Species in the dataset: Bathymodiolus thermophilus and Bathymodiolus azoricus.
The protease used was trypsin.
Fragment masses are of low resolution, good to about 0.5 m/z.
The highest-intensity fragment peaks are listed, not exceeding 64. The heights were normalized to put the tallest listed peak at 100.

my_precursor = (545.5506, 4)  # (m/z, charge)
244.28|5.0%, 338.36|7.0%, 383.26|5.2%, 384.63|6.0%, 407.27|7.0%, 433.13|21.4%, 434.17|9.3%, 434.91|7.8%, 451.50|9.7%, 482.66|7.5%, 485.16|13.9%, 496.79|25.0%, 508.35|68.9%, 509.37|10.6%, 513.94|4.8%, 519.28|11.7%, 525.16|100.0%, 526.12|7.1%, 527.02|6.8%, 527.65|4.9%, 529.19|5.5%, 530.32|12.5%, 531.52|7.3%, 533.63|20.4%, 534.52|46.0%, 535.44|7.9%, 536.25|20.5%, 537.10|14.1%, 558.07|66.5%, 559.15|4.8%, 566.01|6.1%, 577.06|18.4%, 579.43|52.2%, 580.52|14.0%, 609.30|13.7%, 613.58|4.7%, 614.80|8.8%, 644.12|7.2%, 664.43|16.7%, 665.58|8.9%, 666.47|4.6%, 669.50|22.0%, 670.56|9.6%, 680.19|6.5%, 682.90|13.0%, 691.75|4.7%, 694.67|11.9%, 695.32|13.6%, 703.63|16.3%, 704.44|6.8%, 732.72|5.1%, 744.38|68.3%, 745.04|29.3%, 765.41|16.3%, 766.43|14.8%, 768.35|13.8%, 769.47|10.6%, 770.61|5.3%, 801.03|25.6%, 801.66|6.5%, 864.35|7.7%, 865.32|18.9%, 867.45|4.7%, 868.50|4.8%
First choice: TSSKPVGIVKDVM(ox)EIAGIYR (almost certain, 98%)
Modifications: oxidation on M13
Share of listed intensity explained: 39%
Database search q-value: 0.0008
Neutral mass: 2178.173 Da
Fragment annotation:
244.28|5.0% (unassigned), 338.36|7.0% (unassigned), 383.26|5.2% (unassigned), 384.63|6.0% (unassigned), 407.27|7.0% (unassigned), 433.13|21.4% (unassigned), 434.17|9.3% (unassigned), 434.91|7.8% (unassigned), 451.50|9.7% (y(3)), 482.66|7.5% (unassigned), 485.16|13.9% (unassigned), 496.79|25.0% (b(14)^3), 508.35|68.9% (y(4)), 509.37|10.6% (y(4) 13C), 513.94|4.8% (unassigned), 519.28|11.7% (unassigned), 525.16|100.0% (unassigned), 526.12|7.1% (unassigned), 527.02|6.8% (unassigned), 527.65|4.9% (unassigned), 529.19|5.5% (unassigned), 530.32|12.5% (unassigned), 531.52|7.3% (unassigned), 533.63|20.4% (unassigned), 534.52|46.0% (b(15)^3 or y(9)^2), 535.44|7.9% (unassigned), 536.25|20.5% (unassigned), 537.10|14.1% (unassigned), 558.07|66.5% (b(16)^3), 559.15|4.8% (unassigned), 566.01|6.1% (unassigned), 577.06|18.4% (unassigned), 579.43|52.2% (y(5)), 580.52|14.0% (y(5) 13C), 609.30|13.7% (unassigned), 613.58|4.7% (unassigned), 614.80|8.8% (unassigned), 644.12|7.2% (unassigned), 664.43|16.7% (unassigned), 665.58|8.9% (unassigned), 666.47|4.6% (unassigned), 669.50|22.0% (unassigned), 670.56|9.6% (unassigned), 680.19|6.5% (unassigned), 682.90|13.0% (unassigned), 691.75|4.7% (unassigned), 694.67|11.9% (unassigned), 695.32|13.6% (unassigned), 703.63|16.3% (unassigned), 704.44|6.8% (unassigned), 732.72|5.1% (unassigned), 744.38|68.3% (b(14)^2), 745.04|29.3% (unassigned), 765.41|16.3% (unassigned), 766.43|14.8% (unassigned), 768.35|13.8% (unassigned), 769.47|10.6% (unassigned), 770.61|5.3% (unassigned), 801.03|25.6% (b(15)^2), 801.66|6.5% (unassigned), 864.35|7.7% (unassigned), 865.32|18.9% (b(17)^2), 867.45|4.7% (unassigned), 868.50|4.8% (unassigned)